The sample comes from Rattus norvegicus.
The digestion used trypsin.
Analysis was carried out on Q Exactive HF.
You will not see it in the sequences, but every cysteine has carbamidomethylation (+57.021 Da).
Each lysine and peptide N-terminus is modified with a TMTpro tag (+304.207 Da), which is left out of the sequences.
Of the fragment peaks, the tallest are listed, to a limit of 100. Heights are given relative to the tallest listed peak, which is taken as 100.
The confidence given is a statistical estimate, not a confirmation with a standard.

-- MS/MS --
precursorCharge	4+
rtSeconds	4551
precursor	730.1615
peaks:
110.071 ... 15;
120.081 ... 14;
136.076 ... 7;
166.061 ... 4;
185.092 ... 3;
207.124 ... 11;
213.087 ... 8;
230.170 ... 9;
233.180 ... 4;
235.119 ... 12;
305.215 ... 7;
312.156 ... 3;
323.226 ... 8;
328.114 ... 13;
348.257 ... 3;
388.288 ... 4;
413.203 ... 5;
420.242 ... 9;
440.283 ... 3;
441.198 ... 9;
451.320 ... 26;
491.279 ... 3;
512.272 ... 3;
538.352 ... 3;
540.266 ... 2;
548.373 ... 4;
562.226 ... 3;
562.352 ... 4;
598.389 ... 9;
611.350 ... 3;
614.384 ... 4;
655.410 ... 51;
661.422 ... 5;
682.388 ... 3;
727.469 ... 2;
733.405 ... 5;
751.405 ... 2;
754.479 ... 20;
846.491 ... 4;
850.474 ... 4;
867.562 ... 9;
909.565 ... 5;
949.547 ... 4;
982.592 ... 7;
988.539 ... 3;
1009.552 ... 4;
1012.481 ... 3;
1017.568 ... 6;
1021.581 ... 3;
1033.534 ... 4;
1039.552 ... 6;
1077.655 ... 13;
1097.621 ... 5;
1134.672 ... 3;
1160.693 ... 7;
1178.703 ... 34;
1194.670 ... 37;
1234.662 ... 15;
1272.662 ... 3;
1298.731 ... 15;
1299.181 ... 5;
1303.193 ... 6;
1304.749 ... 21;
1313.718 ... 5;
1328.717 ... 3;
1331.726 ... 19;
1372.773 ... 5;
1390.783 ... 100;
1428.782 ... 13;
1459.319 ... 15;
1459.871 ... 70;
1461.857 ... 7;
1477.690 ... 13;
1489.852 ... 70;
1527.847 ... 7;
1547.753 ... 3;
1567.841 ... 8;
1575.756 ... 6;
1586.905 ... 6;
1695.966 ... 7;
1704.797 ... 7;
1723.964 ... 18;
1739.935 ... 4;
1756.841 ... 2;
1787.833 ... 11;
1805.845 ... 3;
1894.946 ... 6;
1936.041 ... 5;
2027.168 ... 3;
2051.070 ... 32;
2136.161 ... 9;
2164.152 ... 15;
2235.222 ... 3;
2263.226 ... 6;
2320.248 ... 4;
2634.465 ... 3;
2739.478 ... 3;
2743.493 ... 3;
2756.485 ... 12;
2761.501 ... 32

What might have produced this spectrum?
DKGPATPDVPHPDDLVGFK (prob. 99%)

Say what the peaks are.
Imm-H (110.071), Imm-F (120.081), int PD-CO (185.092), int PH-CO (207.124), int PD (213.087), int PH (235.119), whole tag (305.215), int PDV (312.156), int PDD (328.114), int TPDV (413.203), b1 (420.242), int PDDL (441.198), y1 (451.320), int PDDLV (540.266), int PHPDD (562.226), y2 (598.389), y3 (655.410), y4 (754.479), y5 (867.562), b3 (909.565), y6 (982.592), b5 (1077.655), y7 (1097.621), b6-H2O (1160.693), b6 (1178.703), y8 (1194.670), y9-H2O (1313.718), y9 (1331.726), b8-H2O (1372.773), b8 (1390.783), y10 (1428.782), p++ (1459.319), a9 (1461.857), b9 (1489.852), y11 (1527.847), b10 (1586.905), a11 (1695.966), b11 (1723.964), y13 (1739.935), b13 (1936.041), b14 (2051.070), a15 (2136.161), b15 (2164.152), a16 (2235.222), b16 (2263.226), b17 (2320.248)